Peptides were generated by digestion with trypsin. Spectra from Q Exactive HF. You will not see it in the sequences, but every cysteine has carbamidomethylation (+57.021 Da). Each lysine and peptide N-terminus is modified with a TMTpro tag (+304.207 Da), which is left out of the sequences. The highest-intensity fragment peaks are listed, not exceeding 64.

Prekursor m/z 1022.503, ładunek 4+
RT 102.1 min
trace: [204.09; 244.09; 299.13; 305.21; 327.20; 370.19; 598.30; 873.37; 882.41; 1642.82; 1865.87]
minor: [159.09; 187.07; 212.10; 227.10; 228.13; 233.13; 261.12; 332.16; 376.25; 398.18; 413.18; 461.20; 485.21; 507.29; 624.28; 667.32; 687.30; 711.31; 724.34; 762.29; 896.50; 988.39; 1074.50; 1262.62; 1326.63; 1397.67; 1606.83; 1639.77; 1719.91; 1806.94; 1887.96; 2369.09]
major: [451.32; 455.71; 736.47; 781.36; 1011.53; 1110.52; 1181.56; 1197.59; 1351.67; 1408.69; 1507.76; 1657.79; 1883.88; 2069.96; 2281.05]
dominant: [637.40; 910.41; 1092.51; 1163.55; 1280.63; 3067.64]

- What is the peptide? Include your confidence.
  AMCGGELSAVAGVVLSPNWPEPYAEGEDCVWK
Match probability: 0.99

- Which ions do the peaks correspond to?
  1163.55: b(9)-H2O; 637.40: y(2); 1280.63: b(10); 1092.51: y(15)²⁺; 910.41: b(6); 451.32: y(1); 1408.69: b(12); 1657.79: y(11); 1181.56: b(9); 1351.67: b(11); 1110.52: b(8); 1883.88: y(13); 1507.76: b(13); 781.36: b(5); 1197.59: y(7); 2281.05: y(16); 736.47: y(3); 2069.96: y(14); 1011.53: y(5); 896.50: y(4); 398.18: PNW internal; 212.10: PN internal; 667.32: b(3); 1606.83: b(14); 1326.63: y(8); 724.34: b(4); 1397.67: y(9); 624.28: PNWPE internal; 507.29: b(2); 159.09: immonium W; 461.20: EPYA internal; 332.16: PYA internal; 485.21: SPNW internal; 227.10: PE internal; 1719.91: b(15); 1806.94: b(16); 687.30: PEPYAE internal; 1262.62: b(10)-H2O; 376.25: b(1); 1639.77: y(11)-H2O; 413.18: WPE internal; 261.12: PY internal; 228.13: VAG internal; 187.07: GE internal; 233.13: PY-CO internal; 305.21: tag ion; 1865.87: y(13)-H2O; 327.20: VAGV internal; 882.41: a(6); 299.13: SPN internal; 244.09: GGE internal